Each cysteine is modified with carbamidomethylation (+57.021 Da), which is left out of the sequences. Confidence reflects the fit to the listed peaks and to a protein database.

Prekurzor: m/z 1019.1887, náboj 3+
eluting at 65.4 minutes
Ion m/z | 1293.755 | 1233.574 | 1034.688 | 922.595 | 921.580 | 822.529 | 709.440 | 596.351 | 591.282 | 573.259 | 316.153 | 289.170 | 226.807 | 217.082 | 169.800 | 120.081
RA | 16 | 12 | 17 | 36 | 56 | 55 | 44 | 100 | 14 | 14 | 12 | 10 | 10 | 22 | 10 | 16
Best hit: SEVAGFMGEDQLGQALEGSDIVIIPAGVPR
Conf.: 0.90
Molecular formula: C133H215N35O45S
Calculated monoisotopic mass: 3054.5332 Da
Error: +3.6 ppm
Share of listed intensity explained: 82%
Bonds covered: 9 of 29
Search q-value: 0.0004
Source protein: Malate dehydrogenase (OLEA9_A015830, A0A8S0USN8)
Protein positions: 87-116
Ion assignments:
y_6	596.351
y_7	709.440
y_8	822.529
y_9	921.580
y_10	1034.688
y_13	1293.755
b_2	217.082
b_3	316.153
b_6	591.282
b_6-H2O	573.259
Imm-F	120.081

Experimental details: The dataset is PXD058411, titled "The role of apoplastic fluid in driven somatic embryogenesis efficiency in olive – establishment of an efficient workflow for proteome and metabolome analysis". Species sampled: Olea europaea subsp. europaea. The study develops a workflow to analyse proteins and metabolites secreted by olive embryogenic cultures into their liquid conditioned medium, to explore factors affecting somatic embryogenesis competence. Secreted proteins were concentrated by lyophilization, precipitated, and identified by LC-MS/MS, while metabolites were profiled by NMR against fresh control medium. Sample details: strain: cultivar Galega vulgar, embryogenic line; material: conditioned culture medium (secretome). The enzyme used for digestion was trypsin. The data come from Orbitrap Exploris 240.